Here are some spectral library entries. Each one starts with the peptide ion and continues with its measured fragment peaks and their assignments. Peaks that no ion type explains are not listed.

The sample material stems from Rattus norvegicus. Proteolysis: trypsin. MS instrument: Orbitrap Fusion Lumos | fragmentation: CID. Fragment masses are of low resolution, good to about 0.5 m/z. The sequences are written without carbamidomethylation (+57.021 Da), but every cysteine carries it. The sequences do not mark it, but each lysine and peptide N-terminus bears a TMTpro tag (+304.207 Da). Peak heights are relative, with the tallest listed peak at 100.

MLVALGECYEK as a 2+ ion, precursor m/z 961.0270
408.3	9	a1+
436.3	35	b1+
451.3	30	y1+
521.4	6	a2+
549.3	47	b2+
550.2	7	b2+ iso1
580.4	14	y2+
620.4	9	a3+
648.4	75	b3+
649.4	7	b3+ iso1
719.5	69	b4+
720.4	7	b4+ iso1
743.4	18	y3+
804.6	8	a5+
832.6	69	b5+
833.5	9	b5+ iso1
889.5	16	b6+
890.7	5	b6+ iso1
903.5	39	y4+
904.5	5	y4+ iso1
952.2	18	prec-H2O++
1018.7	26	b7+
1019.6	5	b7+ iso1
1032.5	15	y5+
1089.5	100	y6+
1090.5	15	y6+ iso1
1178.6	12	b8+
1202.6	54	y7+
1203.6	8	y7+ iso1
1273.7	92	y8+
1274.7	18	y8+ iso1
1341.7	9	b9+
1372.7	32	y9+
1373.7	7	y9+ iso1
1470.7	27	b10+
1471.8	5	b10+ iso1
1485.8	28	y10+
1486.7	6	y10+ iso1
Assignment confidence: confident

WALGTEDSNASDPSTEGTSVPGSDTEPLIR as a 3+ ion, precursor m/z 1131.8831
491.3	2	b1+
498.4	6	y4+
542.9	3	y10++
562.4	2	b2+
592.4	2	y11++
675.4	6	b3+
833.5	2	b5+
864.5	2	y17-H2O++
922.1	14	y18++
962.5	3	b6+
974.5	5	b16-H2O++
979.7	3	y19++
1023.1	3	y20++
1053.6	3	b18-H2O++
1062.6	8	b18++
1066.6	2	y10-H2O+
1077.6	3	b7+
1078.8	2	b7+ iso1
1084.6	100	y10+
1085.6	22	y10+ iso1
1097.0	4	b19-H2O++
1146.7	8	b20-H2O++
1164.6	2	b8+
1183.6	5	y11+
1184.7	3	y11+ iso1
1270.7	3	y12+
1278.7	4	b9+
1349.7	8	b10+
1428.8	3	y14+
1436.7	7	b11+
1437.7	2	b11+ iso1
1533.8	3	b12-H2O+
1551.8	24	b12+
1552.7	6	b12+ iso1
Assignment confidence: confident

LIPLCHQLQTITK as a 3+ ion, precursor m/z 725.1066
418.3	7	b1+
451.3	43	y1+
452.3	12	y1+ iso1
531.3	23	b2+
552.4	100	y2+
553.4	17	y2+ iso1
583.9	92	b7++
637.2	14	y8++
640.4	61	b8++
665.4	38	y3+
704.5	68	b9++
719.4	11	prec-H2O+++
741.6	8	b4+
746.1	64	b10-H2O++
755.1	26	b10++
766.5	36	y4+
767.4	10	y4+ iso1
811.6	37	b11++
822.1	19	y11++
853.0	49	b12-H2O++
861.9	10	b12++
876.6	8	y5-H2O+
877.5	12	y5-NH3+
894.6	32	y5+
895.5	8	y5+ iso1
901.6	16	b5+
1007.7	30	y6+
1008.7	14	y6+ iso1
1038.6	9	b6+
Assignment confidence: confident

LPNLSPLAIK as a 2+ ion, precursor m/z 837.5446
390.3	17	a1+
418.3	65	b1+
451.3	28	y1+
564.4	17	y2+
629.2	10	y9++
635.5	15	y3+
714.5	5	a4+
742.5	19	b4+
748.5	4	y4+
811.5	11	b5-H2O+
828.8	14	prec-H2O++
829.5	18	b5+
845.6	29	y5+
846.6	4	y5+ iso1
932.6	23	y6+
933.6	5	y6+ iso1
1039.6	11	b7+
1045.7	6	y7+
1110.7	13	b8+
1111.8	4	b8+ iso1
1223.8	20	b9+
1224.8	5	b9+ iso1
1256.8	100	y9+
1257.8	21	y9+ iso1
Assignment confidence: confident